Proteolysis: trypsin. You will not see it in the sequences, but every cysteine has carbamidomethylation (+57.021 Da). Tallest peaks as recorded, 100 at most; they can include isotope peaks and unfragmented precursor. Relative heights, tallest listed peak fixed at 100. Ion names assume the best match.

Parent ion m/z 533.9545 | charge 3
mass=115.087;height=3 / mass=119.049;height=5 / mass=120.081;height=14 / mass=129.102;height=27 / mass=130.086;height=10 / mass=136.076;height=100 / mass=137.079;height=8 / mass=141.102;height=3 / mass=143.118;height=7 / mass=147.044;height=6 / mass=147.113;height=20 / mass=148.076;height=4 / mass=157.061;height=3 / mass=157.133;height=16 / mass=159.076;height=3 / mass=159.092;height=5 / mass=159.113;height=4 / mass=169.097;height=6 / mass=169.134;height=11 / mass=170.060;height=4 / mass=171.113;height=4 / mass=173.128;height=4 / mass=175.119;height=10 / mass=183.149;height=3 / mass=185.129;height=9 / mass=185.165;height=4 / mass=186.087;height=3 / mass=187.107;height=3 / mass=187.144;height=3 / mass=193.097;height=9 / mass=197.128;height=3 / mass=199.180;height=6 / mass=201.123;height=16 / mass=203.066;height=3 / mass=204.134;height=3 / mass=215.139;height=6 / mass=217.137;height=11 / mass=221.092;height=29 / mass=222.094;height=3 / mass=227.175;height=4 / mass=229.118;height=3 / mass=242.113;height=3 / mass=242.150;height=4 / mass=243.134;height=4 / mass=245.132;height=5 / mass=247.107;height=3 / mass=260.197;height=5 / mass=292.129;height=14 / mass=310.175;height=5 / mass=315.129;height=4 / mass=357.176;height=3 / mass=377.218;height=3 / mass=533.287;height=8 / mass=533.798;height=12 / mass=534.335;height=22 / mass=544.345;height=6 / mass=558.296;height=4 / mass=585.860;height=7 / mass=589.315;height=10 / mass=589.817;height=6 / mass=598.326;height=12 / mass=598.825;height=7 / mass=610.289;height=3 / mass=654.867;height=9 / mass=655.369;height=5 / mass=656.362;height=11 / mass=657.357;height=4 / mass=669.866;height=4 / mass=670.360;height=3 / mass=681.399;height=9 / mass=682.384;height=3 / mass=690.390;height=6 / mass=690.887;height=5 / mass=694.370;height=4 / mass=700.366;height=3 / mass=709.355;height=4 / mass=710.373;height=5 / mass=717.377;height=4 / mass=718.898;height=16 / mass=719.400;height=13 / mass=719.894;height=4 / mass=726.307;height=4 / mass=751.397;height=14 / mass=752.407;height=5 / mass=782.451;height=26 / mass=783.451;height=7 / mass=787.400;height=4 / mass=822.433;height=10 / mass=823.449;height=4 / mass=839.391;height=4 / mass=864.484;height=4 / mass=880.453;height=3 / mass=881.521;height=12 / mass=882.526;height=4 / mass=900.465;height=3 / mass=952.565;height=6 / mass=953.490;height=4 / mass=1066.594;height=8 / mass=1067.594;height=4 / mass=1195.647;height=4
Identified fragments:
147.113: y1 +K
260.197: y2 +L
187.144: y3++ +L
544.345: y5 +NG
681.399: y6 +H
782.451: y7 +T
881.521: y8 +V
952.565: y9 +A
1066.594: y10 +N
1195.647: y11 +E
598.326: y11++
654.867: y12++ +I
690.390: y13++ +A
718.898: y14++ +G
221.092: b2 +YG
292.129: b3 +A
129.102: y1-H2O
130.086: y1-NH3
589.315: y11-H2O++
193.097: a2
143.118: internal-AV-CO
157.133: internal-AI-CO
171.113: internal-AV
173.128: internal-VT-CO
185.129: internal-AI
186.087: internal-NA
199.180: internal-LL-CO
201.123: internal-VT
215.139: internal-IE-CO
227.175: internal-LL
242.150: internal-GAI
243.134: internal-IE
315.129: internal-ENA
357.176: internal-IEN
136.076: immonium Y
137.079: immonium Y iso1
222.094: b2 iso1
589.817: y11-H2O++ iso1
598.825: y11++ iso1
655.369: y12++ iso1
690.887: y13++ iso1
719.400: y14++ iso1
783.451: y7 iso1
882.526: y8 iso1
1067.594: y10 iso1
Proposed sequence: YGAIENAVTHNGLLK
ID confidence: 0.99
Close rivals: none
Mods: none
Formula: C71H114N20O22
Precursor mass error: +0.0 ppm
Share of listed intensity explained: 62%
Cleavages seen: 13 of 14